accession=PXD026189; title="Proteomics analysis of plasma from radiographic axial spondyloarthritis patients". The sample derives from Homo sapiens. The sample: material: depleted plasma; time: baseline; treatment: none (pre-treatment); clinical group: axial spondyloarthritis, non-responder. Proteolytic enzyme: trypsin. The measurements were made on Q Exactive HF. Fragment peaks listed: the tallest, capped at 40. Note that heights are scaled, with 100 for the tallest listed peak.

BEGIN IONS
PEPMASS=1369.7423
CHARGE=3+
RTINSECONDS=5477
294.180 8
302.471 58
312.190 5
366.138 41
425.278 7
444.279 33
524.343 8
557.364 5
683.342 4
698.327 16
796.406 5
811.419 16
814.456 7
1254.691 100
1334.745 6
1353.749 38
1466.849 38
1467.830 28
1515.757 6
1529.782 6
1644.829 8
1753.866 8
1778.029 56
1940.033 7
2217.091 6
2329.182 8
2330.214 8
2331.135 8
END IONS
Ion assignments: y4 at 444.279 | y5 at 557.364 | y11 at 1254.691 | y12 at 1353.749 | y13 at 1466.849 | y16 at 1778.029 | b23 at 2329.182 | b8-H2O at 683.342 | b9-H2O at 796.406 | int(LPT-H2O) at 294.180 | int(LPT) at 312.190 | int(PTIIV) at 524.343
Suggested sequence: SVSDGIAALDLNAVAN(deam)KIADFELPTIIVPEQTIEIPSIK with an M+1 precursor
How sure: 25%
Competing matches: SVSDGIAALDLN(deam)AVANKIADFELPTIIVPEQTIEIPSIK with an M+1 precursor (25%); SVSDGIAALDLN(deam)AVAN(deam)KIADFELPTIIVPEQTIEIPSIK (10%); anything else (40%)
Deamidation and a 13C precursor both add about 1 Da.
Precursor neutral mass: 4106.205 Da (M+1 peak)